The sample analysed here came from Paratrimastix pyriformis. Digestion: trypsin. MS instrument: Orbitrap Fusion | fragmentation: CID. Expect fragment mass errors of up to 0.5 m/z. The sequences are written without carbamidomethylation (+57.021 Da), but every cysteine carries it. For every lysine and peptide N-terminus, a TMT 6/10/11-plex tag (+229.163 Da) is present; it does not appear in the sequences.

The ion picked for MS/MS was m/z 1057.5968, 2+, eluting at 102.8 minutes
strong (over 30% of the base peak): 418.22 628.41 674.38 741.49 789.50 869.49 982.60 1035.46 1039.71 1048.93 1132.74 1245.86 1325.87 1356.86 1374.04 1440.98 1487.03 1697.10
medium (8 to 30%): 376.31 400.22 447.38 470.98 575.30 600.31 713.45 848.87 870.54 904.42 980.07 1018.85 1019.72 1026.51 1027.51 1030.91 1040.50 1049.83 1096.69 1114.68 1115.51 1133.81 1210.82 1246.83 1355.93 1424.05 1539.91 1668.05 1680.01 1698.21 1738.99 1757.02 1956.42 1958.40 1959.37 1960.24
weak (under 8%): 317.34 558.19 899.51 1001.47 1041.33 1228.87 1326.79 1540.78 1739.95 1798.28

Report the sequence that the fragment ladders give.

With m/z 1057.5968 and charge 2+, the precursor has a neutral mass of 2113.179 Da.

y series from the C-terminal end, starting value H2O + H+ (19.018):
y1 376.31: +357.29 = K(+229.16)
y2 447.38: +71.07 = A
y3 575.30: +127.92 = Q
y4 674.38: +99.08 = V
y5 789.50: +115.12 = D
y6 904.42: +114.92 = D
y7 1018.85: +114.43 = N
y8 1132.74: +113.89 = N
y9 1245.86: +113.12 = L/I
y10 1374.04: +128.18 = Q
y11 1487.03: +112.99 = L/I
y13 1697.10: +210.07 = a gap that could be L/I + P
y14 1798.28: +101.18 = T
MH+ - last y ion: 315.91 = S with the terminal +229.16

b ladder from the N-terminus, baseline proton = 1.007:
b1 317.34: +316.33 = S with the terminal +229.16
b2 418.22: +100.88 = T
b4 628.41: +210.19 = a gap that could be L/I + P
b5 741.49: +113.08 = L/I
b6 869.49: +128.00 = Q
b7 982.60: +113.11 = L/I
b8 1096.69: +114.09 = N
b9 1210.82: +114.13 = N
b10 1325.87: +115.05 = D
b11 1440.98: +115.11 = D
b12 1539.91: +98.93 = V
b13 1668.05: +128.14 = Q
b14 1738.99: +70.94 = A
Delta mass, final b ion to full peptide (MH+ minus water): 357.19 = K(+229.16)

Putting the steps together: ST(210.19 Da)LQLNNDDVQAK. This is not a full sequence. Any L could be I.

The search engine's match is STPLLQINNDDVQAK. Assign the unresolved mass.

210.19: PL, 210.137 by calculation
The whole peptide comes to 2113.178 Da, against 2113.179 measured.

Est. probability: 0.99
Peak identities: 317.34 -> b1; 376.31 -> y1; 400.22 -> b2-H2O; 418.22 -> b2; 447.38 -> y2; 575.30 -> y3; 600.31 -> a4; 628.41 -> b4; 674.38 -> y4; 713.45 -> a5; 741.49 -> b5; 789.50 -> y5; 869.49 -> b6; 870.54 -> b6+i; 899.51 -> y14²⁺; 904.42 -> y6; 982.60 -> b7; 1001.47 -> y7-NH3; 1018.85 -> y7; 1019.72 -> y7+i; 1048.93 -> precursor-H2O²⁺; 1096.69 -> b8; 1114.68 -> y8-H2O; 1115.51 -> y8-NH3; 1132.74 -> y8; 1133.81 -> y8+i; 1210.82 -> b9; 1228.87 -> y9-NH3; 1245.86 -> y9; 1246.83 -> y9+i; 1325.87 -> b10; 1326.79 -> b10+i; 1374.04 -> y10; 1440.98 -> b11; 1487.03 -> y11; 1539.91 -> b12; 1540.78 -> b12+i; 1668.05 -> b13; 1680.01 -> y13-NH3; 1697.10 -> y13; 1698.21 -> y13+i; 1738.99 -> b14; 1739.95 -> b14+i; 1798.28 -> y14